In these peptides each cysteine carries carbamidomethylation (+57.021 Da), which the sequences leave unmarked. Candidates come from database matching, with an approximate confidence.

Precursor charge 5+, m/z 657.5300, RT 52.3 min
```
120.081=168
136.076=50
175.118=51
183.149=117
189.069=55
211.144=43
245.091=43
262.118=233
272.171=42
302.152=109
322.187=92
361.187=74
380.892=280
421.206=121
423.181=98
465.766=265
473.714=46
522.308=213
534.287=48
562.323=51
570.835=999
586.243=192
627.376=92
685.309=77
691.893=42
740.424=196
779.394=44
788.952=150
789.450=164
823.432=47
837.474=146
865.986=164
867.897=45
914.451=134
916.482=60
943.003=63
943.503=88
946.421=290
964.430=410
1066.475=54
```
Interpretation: HLSYTCKM(+15.99)GLVSCGPPPELPLAQVFGRPR, strong, 90%
Formula: C145H231N41O40S3
Calculated mass: 3282.6464 Da
Precursor error: -10.0 ppm
Explained intensity: 60%
Observed mass: 3282.614 Da
Fragment matches: [(120.081, "F immonium"), (136.076, "Y immonium"), (175.118, "y1"), (183.149, "LP-CO internal"), (211.144, "LP internal"), (272.171, "y2"), (380.892, "y10^3"), (421.206, "PPPE internal"), (465.766, "y8^2"), (522.308, "y9^2"), (534.287, "PPPEL internal"), (562.323, "y10-NH3^2"), (570.835, "y10^2"), (627.376, "y11^2"), (691.893, "y12^2"), (740.424, "y13^2"), (788.952, "y14^2"), (789.450, "y14^2 iso1"), (837.474, "y15^2"), (865.986, "y16^2")]

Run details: Sample species: Homo sapiens. The technique used to fragment the peptides was HCD.